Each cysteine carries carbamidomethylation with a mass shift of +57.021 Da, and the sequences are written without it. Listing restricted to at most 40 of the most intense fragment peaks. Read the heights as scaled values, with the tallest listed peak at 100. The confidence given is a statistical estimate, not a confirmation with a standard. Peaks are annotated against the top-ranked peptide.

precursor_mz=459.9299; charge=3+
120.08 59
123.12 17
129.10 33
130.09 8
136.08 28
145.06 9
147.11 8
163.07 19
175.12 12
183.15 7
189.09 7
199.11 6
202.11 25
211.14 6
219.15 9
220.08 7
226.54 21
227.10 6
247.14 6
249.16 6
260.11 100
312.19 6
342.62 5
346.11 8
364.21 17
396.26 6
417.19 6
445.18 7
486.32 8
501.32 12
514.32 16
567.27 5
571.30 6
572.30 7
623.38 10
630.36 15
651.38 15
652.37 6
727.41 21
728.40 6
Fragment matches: 120.08 F immonium; 175.12 y1; 364.21 y6(2+); 486.32 a4; 501.32 y4; 514.32 b4; 623.38 a5; 630.36 y5; 651.38 b5; 727.41 y6
Best hit: RPIFHPENVLR [confident]
Modifications: none
Precursor mass error: +0.1 ppm
Intensity explained: 32%
Backbone bonds with an ion: 5 of 10
Source protein: UDP-N-acetylglucosamine--N-acetylmuramyl-(pentapeptide) pyrophosphoryl-undecaprenol N-acetylglucosamine transferase (murG, H9UEK2)
Protein's organism: Fervidobacterium pennivorans
Neutral mass: 1376.768 Da
Order not shown by the fragments: R1-F4, N8-L10

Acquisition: Organism(s): Fervidobacterium pennivorans DSM 9078. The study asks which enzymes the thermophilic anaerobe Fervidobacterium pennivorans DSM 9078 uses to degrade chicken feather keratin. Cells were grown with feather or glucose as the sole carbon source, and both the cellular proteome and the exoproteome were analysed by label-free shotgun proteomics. Conditions of this sample: strain: DSM 9078; genome: CP003260. Digestion enzyme: trypsin. The data come from Orbitrap Exploris 480.